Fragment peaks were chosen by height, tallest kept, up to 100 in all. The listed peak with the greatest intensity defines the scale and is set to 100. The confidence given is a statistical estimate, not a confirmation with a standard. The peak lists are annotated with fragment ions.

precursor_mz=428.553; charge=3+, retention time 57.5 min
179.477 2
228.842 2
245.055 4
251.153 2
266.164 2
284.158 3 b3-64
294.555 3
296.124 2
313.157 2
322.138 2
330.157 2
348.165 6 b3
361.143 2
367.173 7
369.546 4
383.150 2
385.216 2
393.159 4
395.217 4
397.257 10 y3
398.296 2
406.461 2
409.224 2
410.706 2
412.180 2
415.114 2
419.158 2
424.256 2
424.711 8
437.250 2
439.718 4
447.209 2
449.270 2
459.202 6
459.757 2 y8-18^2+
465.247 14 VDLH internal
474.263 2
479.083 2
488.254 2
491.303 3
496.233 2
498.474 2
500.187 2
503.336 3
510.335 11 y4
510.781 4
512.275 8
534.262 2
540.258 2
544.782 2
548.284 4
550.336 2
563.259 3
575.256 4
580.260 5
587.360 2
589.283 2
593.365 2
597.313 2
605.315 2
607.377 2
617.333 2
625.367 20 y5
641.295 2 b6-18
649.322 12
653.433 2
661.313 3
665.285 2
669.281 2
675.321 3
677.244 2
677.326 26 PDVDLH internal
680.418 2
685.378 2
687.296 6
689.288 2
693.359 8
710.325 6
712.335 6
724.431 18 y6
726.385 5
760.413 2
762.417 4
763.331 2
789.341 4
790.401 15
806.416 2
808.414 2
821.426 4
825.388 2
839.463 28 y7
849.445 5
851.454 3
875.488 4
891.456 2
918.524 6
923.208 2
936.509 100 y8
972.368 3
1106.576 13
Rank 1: ISM(ox)PDVDLHLK - good, 90%
Mods: oxidation on M3; Calculated mass: 1282.6591 Da; Share of listed intensity explained: 45%; Species: Homo sapiens; Precursor neutral mass: 1282.637 Da

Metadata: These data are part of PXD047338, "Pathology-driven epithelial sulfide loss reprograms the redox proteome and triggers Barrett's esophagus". The biological material was derived from Homo sapiens. Digestion: trypsin. Acquired on timsTOF Pro 2.